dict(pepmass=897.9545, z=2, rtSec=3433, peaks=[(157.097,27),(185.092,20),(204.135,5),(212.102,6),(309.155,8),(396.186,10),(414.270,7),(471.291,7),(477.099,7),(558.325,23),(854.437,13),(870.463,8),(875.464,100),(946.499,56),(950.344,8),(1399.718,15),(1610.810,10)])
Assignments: no ion series assigned
Interpretation: none found
Neutral mass: 1793.894 Da

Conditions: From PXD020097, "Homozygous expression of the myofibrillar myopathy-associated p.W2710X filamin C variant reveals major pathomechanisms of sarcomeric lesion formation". In terms of species, the sample is from Mus musculus. Sample details: material: soleus muscle fiber sarcoplasm, laser-microdissected; extract: tryptic digest. Peptides were produced with trypsin as the protease. For these measurements the instrument was Q Exactive.